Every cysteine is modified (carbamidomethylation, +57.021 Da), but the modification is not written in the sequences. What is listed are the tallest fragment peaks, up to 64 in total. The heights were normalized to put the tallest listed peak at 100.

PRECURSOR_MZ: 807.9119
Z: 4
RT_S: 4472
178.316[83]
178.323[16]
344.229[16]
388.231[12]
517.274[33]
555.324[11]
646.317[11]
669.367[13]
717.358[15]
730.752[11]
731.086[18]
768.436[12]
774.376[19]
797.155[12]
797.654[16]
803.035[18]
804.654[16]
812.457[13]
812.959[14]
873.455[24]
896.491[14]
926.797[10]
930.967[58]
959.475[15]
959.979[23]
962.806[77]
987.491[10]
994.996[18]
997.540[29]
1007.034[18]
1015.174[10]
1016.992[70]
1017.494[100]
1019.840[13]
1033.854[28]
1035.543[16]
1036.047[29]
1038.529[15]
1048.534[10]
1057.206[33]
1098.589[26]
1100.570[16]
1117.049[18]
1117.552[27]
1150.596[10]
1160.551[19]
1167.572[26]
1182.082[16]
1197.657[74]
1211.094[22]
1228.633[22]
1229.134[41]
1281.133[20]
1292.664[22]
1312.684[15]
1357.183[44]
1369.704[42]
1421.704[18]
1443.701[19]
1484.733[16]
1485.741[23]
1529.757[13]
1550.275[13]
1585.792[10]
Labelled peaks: 717.358 [y13++], 388.231 [z3+], 517.274 [z4+], 646.317 [z5+], 774.376 [z6+], 1160.551 [z10+], 873.455 [z16++], 930.967 [z17++], 959.475 [z18++], 1016.992 [z19++], 1117.049 [z21++], 1167.572 [z22++], 1281.133 [z24++], 1443.701 [z27++], 962.806 [z27+++], 344.229 [c4+], 555.324 [c6+], 669.367 [c7+], 768.436 [c8+], 896.491 [c9+], 997.540 [c10+], 1098.589 [c11+], 1197.657 [c12+], 1312.684 [c13+], 1369.704 [c14+], 1484.733 [c15+], 1007.034 [c20++], 1035.543 [c21++], 1228.633 [c25++], 1292.664 [c26++], 1357.183 [c27++], 1421.704 [c28++], 1485.741 [c29++], 1550.275 [c30++], 1033.854 [c30+++], 959.979 [z18++ iso1], 1017.494 [z19++ iso1], 1036.047 [c21++ iso1], 1117.552 [z21++ iso1], 1229.134 [c25++ iso1]
Best candidate: VGLGNPNVQTTVDGDKVTVTGEVASQEEKEK (99%)
Elemental formula: C135H226N38O53
Theoretical neutral mass: 3227.6157 Da
Precursor error: +0.9 ppm
Cleavages seen: 20 of 30
Precursor neutral mass: 3227.618 Da
Order not fixed by the main ion series: V1-G4, N5-P6, K16-T18, V19-T20, E22-S25

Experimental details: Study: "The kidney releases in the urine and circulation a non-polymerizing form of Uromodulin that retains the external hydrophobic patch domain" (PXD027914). The sample was digested using trypsin. MS/MS fragmentation: EThcD.